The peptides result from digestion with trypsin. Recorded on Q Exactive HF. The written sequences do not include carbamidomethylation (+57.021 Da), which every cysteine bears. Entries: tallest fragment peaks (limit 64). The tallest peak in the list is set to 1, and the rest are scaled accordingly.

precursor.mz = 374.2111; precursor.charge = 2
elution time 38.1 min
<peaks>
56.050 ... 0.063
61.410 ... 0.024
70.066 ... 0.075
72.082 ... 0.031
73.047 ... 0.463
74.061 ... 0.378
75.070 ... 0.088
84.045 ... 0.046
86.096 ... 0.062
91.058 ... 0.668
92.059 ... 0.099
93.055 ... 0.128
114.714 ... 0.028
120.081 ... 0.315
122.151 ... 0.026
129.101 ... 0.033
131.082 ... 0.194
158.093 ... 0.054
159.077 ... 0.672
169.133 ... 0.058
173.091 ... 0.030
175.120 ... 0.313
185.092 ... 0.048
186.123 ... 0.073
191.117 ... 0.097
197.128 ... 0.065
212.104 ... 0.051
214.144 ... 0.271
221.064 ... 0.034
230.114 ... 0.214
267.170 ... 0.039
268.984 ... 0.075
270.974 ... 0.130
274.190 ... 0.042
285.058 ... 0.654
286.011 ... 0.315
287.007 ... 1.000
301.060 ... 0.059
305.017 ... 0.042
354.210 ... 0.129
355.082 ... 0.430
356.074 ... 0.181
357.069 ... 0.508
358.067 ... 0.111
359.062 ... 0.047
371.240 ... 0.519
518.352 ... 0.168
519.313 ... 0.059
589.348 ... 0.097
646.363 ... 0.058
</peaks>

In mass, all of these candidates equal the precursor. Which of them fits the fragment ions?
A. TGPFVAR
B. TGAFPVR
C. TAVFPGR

B = TGAFPVR. The counts of b and y ions that match are 4 for A, 7 for B and 3 for C.

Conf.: 99%
Peak assignments:
y1 175.120
y2 274.190
y3 371.240
y5 589.348
y6 646.363
b2 159.077
b3 230.114
y1-NH3 158.093
y3-NH3 354.210
b3-H2O 212.104
a1 74.061
a2 131.082
P immonium 70.066
V immonium 72.082
F immonium 120.081